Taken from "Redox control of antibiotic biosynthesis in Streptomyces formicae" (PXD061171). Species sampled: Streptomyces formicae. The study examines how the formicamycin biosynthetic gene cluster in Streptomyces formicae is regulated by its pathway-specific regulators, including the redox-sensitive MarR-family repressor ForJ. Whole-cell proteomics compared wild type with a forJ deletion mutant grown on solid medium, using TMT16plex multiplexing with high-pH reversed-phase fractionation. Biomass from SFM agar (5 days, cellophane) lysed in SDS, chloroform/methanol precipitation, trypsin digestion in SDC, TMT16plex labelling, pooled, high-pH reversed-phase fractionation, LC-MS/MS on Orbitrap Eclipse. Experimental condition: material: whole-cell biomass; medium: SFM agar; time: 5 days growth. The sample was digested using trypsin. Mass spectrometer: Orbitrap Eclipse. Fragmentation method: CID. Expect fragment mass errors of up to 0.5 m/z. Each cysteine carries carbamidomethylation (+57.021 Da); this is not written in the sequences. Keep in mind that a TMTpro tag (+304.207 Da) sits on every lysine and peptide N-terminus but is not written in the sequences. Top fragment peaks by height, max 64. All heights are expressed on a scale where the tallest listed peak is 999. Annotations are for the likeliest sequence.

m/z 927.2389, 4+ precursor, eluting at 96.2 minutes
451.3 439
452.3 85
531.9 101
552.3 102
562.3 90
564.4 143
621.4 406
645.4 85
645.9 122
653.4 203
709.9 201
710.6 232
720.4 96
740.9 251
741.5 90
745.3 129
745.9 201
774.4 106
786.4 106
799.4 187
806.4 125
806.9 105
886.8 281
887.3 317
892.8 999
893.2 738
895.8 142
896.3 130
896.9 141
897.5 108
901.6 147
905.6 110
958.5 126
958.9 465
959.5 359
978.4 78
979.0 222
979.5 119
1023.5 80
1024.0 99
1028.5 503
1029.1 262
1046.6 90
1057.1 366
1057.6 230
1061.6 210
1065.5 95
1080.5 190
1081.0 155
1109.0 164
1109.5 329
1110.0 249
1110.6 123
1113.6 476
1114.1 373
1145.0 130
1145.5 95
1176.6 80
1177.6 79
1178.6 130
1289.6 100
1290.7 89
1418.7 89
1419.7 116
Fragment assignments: [(451.3, "y1 +K"), (552.3, "y2 +T"), (653.4, "y3 +T"), (958.9, "y16++"), (1023.5, "y17++ +E"), (1080.5, "y18++ +D"), (1109.5, "y19++ +G"), (1145.0, "y20++ +A"), (562.3, "b3 +SGI"), (1061.6, "b8"), (1176.6, "b9 +D"), (1289.6, "b10 +L"), (1418.7, "b11 +E"), (895.8, "b15++"), (799.4, "y4-NH3"), (1028.5, "y7-NH3"), (887.3, "b15-H2O++"), (452.3, "y1 13C"), (1290.7, "b10 13C")]
Candidate: SGIITDAVDLEAGDEGPVATQAVFAASYTTK
Chance of being right: 99%
Mods: only the fixed ones; Chemical formula: C151[13C]14H263N35[15N]4O56; Calculated mass: 3704.9282 Da; Intensity explained: 29%; Bond coverage: 12 of 30; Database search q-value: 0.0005; From protein: Electron transfer flavoprotein, alpha subunit (KY5_0896c, A0A291Q368); Taxon: Streptomyces formicae